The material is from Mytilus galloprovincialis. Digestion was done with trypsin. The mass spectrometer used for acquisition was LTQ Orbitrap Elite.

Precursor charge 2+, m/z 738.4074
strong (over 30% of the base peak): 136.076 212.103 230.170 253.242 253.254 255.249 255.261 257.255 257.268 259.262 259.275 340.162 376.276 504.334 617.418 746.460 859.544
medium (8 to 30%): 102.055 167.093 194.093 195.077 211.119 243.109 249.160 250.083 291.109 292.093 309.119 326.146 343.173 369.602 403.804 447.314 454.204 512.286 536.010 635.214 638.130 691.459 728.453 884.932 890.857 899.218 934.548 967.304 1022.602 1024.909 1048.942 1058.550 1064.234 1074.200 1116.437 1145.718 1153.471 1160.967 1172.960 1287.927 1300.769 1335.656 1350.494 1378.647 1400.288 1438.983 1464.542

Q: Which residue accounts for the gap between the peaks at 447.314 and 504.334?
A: The distance between the peaks is 57.020, which fits the residue mass of glycine (G), 57.021.

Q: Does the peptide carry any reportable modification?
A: Yes, it carries a TMT 6/10/11-plex tag on K11.

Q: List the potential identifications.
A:
  NPNQYLELGAK(+229.16) | almost certain, 99%

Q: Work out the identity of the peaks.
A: 102.06 = imm E, 136.08 = imm Y, 194.09 = b(2)-H2O+, 195.08 = b(2)-NH3+, 212.10 = b(2)+, 230.17 = intact tag, 309.12 = b(3)-NH3+, 326.15 = b(3)+, 340.16 = PNQ internal, 376.28 = y(1)+, 447.31 = y(2)+, 454.20 = b(4)+, 504.33 = y(3)+, 617.42 = y(4)+, 728.45 = y(5)-H2O+, 746.46 = y(5)+, 859.54 = y(6)+, 1022.60 = y(7)+

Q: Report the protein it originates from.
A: AFG3 family protein (MGAL_10B040840, A0A8B6DJM9), residues 311 to 321.

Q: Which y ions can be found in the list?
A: y1, y2, y3, y4, y5, y6 and y7.

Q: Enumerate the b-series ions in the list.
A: b2, b3 and b4.